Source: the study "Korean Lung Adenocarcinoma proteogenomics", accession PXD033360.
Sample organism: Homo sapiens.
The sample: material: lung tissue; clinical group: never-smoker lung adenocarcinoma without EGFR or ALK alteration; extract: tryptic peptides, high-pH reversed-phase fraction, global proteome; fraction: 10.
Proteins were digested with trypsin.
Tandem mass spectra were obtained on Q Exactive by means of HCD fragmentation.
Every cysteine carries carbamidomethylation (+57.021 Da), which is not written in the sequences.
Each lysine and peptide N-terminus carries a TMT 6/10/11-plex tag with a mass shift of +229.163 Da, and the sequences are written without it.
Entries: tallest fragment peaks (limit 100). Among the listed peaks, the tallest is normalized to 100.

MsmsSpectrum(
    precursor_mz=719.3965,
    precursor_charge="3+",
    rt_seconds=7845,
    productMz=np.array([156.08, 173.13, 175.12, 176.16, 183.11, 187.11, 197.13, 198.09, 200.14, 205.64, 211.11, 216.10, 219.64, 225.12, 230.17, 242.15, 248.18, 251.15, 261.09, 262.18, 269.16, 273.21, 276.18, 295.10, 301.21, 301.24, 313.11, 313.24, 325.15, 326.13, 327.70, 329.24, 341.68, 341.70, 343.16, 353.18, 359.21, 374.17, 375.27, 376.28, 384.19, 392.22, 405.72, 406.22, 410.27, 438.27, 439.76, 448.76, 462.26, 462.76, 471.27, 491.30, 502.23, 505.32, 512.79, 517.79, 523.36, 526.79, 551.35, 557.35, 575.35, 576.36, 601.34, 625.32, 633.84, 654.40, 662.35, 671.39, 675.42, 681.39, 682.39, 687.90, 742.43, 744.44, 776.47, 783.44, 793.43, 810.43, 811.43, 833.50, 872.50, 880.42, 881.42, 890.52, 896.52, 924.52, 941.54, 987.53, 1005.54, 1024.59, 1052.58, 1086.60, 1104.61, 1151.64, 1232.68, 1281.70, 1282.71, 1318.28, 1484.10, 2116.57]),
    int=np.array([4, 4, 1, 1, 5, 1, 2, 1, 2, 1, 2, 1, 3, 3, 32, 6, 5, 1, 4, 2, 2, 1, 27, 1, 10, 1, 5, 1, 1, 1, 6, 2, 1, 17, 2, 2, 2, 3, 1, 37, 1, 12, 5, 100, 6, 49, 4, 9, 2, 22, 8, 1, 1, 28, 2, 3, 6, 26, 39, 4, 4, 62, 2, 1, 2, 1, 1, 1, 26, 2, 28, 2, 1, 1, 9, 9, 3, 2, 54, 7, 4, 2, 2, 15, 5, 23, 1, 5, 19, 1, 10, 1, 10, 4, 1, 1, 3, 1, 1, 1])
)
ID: AHLMEIQVN[+0.9840]GGTVAEK (confidence 99%)
Monoisotopic mass: 2155.1713 Da
Precursor error: -1.7 ppm
Intensity explained: 84%
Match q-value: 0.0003
Order taken from the database: none
Identified fragments:
- 376.28: y(1)+
- 505.32: y(2)+
- 576.36: y(3)+
- 675.42: y(4)+
- 776.47: y(5)+
- 833.50: y(6)+
- 890.52: y(7)+
- 1005.54: y(8)+
- 1104.61: y(9)+
- 1232.68: y(10)+
- 301.21: b(1)+
- 438.27: b(2)+
- 219.64: b(2)++
- 551.35: b(3)+
- 276.18: b(3)++
- 682.39: b(4)+
- 341.70: b(4)++
- 811.43: b(5)+
- 406.22: b(5)++
- 924.52: b(6)+
- 462.76: b(6)++
- 1052.58: b(7)+
- 526.79: b(7)++
- 1151.64: b(8)+
- 633.84: b(9)++
- 662.35: b(10)++
- 872.50: y(7)-H2O+
- 987.53: y(8)-H2O+
- 1086.60: y(9)-H2O+
- 793.43: b(5)-H2O+
- 517.79: b(7)-H2O++
- 625.32: b(9)-NH3++
- 273.21: a(1)+
- 410.27: a(2)+
- 523.36: a(3)+
- 654.40: a(4)+
- 783.44: a(5)+
- 896.52: a(6)+
- 198.09: int(GGT-H2O)
- 216.10: int(GGT)
- 242.15: int(IQ)
- 251.15: int(HL)
- 261.09: int(ME)
- 343.16: int(QVN[+0.9840])
- 374.17: int(LME)
- 502.23: int(MEIQ)
- 230.17: whole tag